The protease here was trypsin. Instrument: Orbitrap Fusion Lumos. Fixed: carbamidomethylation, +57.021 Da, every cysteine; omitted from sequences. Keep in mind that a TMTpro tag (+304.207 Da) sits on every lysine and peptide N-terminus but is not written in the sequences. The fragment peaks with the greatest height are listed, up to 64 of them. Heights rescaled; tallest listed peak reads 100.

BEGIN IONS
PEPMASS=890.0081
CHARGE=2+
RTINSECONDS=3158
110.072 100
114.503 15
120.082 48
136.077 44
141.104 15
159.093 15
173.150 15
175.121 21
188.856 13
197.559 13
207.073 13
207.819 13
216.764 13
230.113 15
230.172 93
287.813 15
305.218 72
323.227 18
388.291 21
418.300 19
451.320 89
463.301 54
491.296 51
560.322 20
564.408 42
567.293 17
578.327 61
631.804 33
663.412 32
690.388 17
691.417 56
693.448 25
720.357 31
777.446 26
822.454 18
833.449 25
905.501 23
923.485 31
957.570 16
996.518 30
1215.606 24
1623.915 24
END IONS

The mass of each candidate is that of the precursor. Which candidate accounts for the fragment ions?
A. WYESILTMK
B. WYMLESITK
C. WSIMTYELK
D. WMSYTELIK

Chosen: C (WSIMTYELK). Tally of matched b and y ions: 2 for A, 2 for B, 9 for C and 4 for D.

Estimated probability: 0.99
Assignments: 136.077 (immonium Y); 159.093 (immonium W); 305.218 (intact tag); 451.320 (y1); 463.301 (a1); 491.296 (b1); 560.322 (b2-H2O); 564.408 (y2); 578.327 (b2); 663.412 (a3); 691.417 (b3); 693.448 (y3); 822.454 (b4); 905.501 (b5-H2O); 957.570 (y5); 1215.606 (b7)